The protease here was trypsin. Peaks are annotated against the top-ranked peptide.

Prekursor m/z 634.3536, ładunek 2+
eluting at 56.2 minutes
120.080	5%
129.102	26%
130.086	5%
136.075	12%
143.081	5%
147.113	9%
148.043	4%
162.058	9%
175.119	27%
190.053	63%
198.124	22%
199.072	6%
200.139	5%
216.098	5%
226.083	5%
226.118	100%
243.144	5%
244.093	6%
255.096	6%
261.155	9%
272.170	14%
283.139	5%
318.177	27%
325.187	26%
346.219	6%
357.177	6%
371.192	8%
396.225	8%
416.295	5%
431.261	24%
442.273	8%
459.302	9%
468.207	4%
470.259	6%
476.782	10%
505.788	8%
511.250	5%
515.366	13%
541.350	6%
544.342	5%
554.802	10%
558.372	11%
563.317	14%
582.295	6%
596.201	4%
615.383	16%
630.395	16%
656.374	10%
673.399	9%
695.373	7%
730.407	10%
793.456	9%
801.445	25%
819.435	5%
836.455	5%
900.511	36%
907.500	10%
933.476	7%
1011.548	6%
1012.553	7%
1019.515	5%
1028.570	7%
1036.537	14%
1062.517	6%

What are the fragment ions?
{"147.113": "y1", "261.155": "y2", "318.177": "y3", "431.261": "y4", "544.342": "y5", "615.383": "y6", "730.407": "y7", "801.445": "y8", "900.511": "y9", "1028.570": "y10", "563.317": "y11++", "143.081": "b2", "129.102": "y1-H2O", "130.086": "y1-NH3", "243.144": "y2-H2O", "1011.548": "y10-NH3", "505.788": "y10-H2O++", "554.802": "y11-NH3++", "819.435": "b9-H2O", "325.187": "PQV internal", "357.177": "VADA internal", "371.192": "ADAI internal", "396.225": "APQV internal", "511.250": "PQVAD internal", "1012.553": "y10-NH3 isotope"}

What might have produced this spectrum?
AAPQVADAILGNK
Conf.: 99%

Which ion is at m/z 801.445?
At m/z 801.445 the ion is y8, which denotes the last 8 residues (ADAILGNK), charge 1+.

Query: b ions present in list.
b2.

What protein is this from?
Clathrin heavy chain (PTSG_02909, F2U3P4, Salpingoeca rosetta), residues 589 to 601.